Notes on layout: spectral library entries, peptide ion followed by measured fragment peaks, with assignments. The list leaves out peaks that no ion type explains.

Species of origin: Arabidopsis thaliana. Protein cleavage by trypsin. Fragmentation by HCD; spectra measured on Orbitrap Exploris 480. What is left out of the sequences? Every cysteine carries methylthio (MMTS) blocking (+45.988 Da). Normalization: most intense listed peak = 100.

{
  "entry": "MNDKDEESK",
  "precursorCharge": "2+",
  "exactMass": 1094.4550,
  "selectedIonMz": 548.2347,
  "mz": [129.103,130.087,147.113,216.135,218.096,229.065,230.078,234.146,244.130,245.077,246.092,345.178,359.160,359.668,361.119,363.190,374.120,425.694,473.200,473.714,474.206,482.716,488.200,492.232,502.217,539.228,539.726,589.246,604.242,607.258,733.286,735.355,832.368,850.382,862.328,947.401,964.423],
  "intensity": [79,37,54,9,8,18,9,100,14,7,25,10,7,9,14,11,8,19,7,8,26,98,10,29,12,10,24,9,19,65,17,52,14,91,20,33,83],
  "assignment": ["y1-H2O","y1-NH3","y1","y2-H2O","a2","b2-NH3","internal-ND","y2","internal-DK","internal-DE","b2","y3-H2O","internal-DKD","y6-NH3++","b3","y3","internal-DEE","y7++","internal-NDKD","y8-H2O++","y8-NH3++","y8++","internal-DKDE","y4","internal-KDEE","precursor-H2O++","precursor-NH3++","y5-H2O","b5","y5","b6","y6","y7-H2O","y7","b7","y8-NH3","y8"]
}
How sure: 0.99

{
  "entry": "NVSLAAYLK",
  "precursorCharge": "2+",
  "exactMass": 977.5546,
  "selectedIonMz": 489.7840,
  "mz": [129.103,130.087,136.076,147.113,186.124,197.093,214.119,242.187,254.151,256.167,260.197,272.161,283.141,306.146,343.198,423.261,494.299,565.336,678.420,765.452],
  "intensity": [50,4,5,9,100,3,18,5,4,2,10,11,4,8,14,12,9,14,8,53],
  "assignment": ["y1-H2O","y1-NH3","Imm-Y","y1","a2","b2-NH3","b2","y2-H2O","internal-SLA-H2O","internal-LAA","y2","internal-SLA","b3-H2O","internal-AAY","internal-SLAA","y3","y4","y5","y6","y7"]
}
How sure: 0.99

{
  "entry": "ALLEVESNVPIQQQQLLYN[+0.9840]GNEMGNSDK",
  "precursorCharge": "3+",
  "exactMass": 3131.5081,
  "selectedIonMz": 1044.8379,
  "mz": [136.076,147.113,157.134,183.150,185.129,211.145,243.135,257.125,262.140,298.213,339.204,342.203,349.173,385.184,427.256,430.194,463.216,467.263,498.330,520.237,526.324,595.321,615.245,651.279,655.368,723.381,780.321,838.431,856.443,894.365,937.499,938.490,951.387,955.512,1049.392,1066.414,1089.512,1090.015,1211.464,1212.457,1229.477,1325.538,1342.562,1455.647,1566.683,1583.698],
  "intensity": [12,8,15,11,24,9,20,24,7,18,27,8,13,13,29,8,9,22,8,36,16,25,9,28,14,43,11,10,21,10,9,15,46,70,12,99,8,14,9,14,100,8,47,21,9,7],
  "assignment": ["Imm-Y","y1","a2","internal-PI-CO","b2","internal-PI","internal-LE","internal-QQ","y2","b3","internal-PIQ","internal-LEV","y3","internal-QQQ","b4","internal-VESN","y4","internal-PIQQ","a5","y5","b5","internal-PIQQQ","y11++","y6","b6","internal-PIQQQQ","y7","b8-H2O","b8","y8","b9-H2O","b9-NH3","y9","b9","y10-NH3","y10","y19++","y19++ M+1","y11-H2O","y11-NH3","y11","y12-NH3","y12","y13","y14-NH3","y14"]
}
How sure: 0.90

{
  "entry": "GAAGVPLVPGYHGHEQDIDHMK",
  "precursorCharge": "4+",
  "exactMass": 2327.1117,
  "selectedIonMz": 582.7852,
  "mz": [129.066,129.103,136.076,147.113,155.082,183.150,200.104,211.145,229.130,254.151,257.125,269.108,278.154,310.213,328.199,338.183,356.194,415.213,455.205,512.230,530.240,555.249,588.273,643.325,658.319,673.801,755.331,783.843,823.365,832.370,868.405,872.903,881.904,938.444,986.979,1134.498,1152.508,1209.534,1346.599],
  "intensity": [18,10,3,5,12,46,8,85,8,10,23,3,6,19,25,46,10,14,5,3,4,13,3,6,4,9,3,7,18,100,4,5,20,5,3,4,5,10,3],
  "assignment": ["b2","y1-H2O","Imm-Y","y1","internal-PG","internal-PL-CO","b3","internal-PL","a4","internal-GVP","b4","internal-HM","y2","internal-VPL","a5","b5-H2O","b5","y3","internal-PGYH","y4-H2O","y4","y14+++","y15+++","y5","y17+++","y11++","y12++","y13++","y14-H2O++","y14++","y7-H2O","y15-H2O++","y15++","y16++","y17++","y9-H2O","y9","y10","y11"]
}
How sure: 0.99

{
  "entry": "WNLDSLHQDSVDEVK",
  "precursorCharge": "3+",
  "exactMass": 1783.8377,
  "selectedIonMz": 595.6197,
  "mz": [129.103,130.087,147.113,159.092,187.110,200.140,228.135,245.078,246.182,284.103,301.131,338.184,357.213,375.224,490.254,528.753,589.323,628.815,676.355,686.327,742.870,791.378,799.889,902.416,919.439,1056.497,1169.584],
  "intensity": [22,24,44,100,5,11,5,7,31,31,16,5,5,5,11,26,6,11,9,20,19,28,27,10,20,24,6],
  "assignment": ["y1-H2O","y1-NH3","y1","Imm-W","internal-SV","internal-NL-CO","internal-NL","internal-DE","y2","b2-NH3","b2","internal-SLH","y3-H2O","y3","y4","y9++","y5","y11++","y6","y12++","y13++","y7","y14++","y8-NH3","y8","y9","y10"]
}
How sure: 0.99

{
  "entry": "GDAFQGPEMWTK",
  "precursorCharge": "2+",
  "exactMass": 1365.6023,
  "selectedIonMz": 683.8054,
  "mz": [120.081,129.103,145.061,147.113,244.094,248.162,434.241,479.730,565.285,791.376,848.399,958.448,959.437,1123.528],
  "intensity": [100,21,12,20,61,28,23,12,14,23,100,24,39,13],
  "assignment": ["Imm-F","y1-H2O","a2","y1","b3","y2","y3","y8-H2O++","y4","y6","y7","y8-H2O","y8-NH3","y9"]
}
How sure: 0.99